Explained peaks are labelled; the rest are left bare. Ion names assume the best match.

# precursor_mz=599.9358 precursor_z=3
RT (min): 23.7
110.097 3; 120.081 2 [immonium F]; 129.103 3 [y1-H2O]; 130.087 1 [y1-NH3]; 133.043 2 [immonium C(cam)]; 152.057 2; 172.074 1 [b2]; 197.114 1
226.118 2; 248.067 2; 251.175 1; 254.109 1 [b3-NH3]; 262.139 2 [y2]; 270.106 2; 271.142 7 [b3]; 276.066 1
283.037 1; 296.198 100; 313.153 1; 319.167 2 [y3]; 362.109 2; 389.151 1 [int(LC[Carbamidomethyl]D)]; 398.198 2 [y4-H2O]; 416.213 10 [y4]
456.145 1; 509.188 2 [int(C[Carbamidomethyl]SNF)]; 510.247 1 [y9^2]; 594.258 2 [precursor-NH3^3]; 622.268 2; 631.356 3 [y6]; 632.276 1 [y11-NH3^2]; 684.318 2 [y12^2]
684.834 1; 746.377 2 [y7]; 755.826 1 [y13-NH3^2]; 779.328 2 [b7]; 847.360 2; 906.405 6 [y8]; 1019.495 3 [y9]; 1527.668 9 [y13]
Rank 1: NGVC[Carbamidomethyl]SNFLC[Carbamidomethyl]DSKPGDK (confidence 99%)
Modifications: carbamidomethylation on C4 and carbamidomethylation on C9 | Chemical formula: C73H116N22O27S2 | Calculated mass: 1796.7822 Da | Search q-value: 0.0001 | Order taken from the database: N1-G2, S5-F7, S11-K12, D15-K16

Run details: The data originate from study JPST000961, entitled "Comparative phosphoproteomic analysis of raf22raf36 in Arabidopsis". Taxonomy: Arabidopsis thaliana. Protease: trypsin. Acquisition instrument: TripleTOF 5600.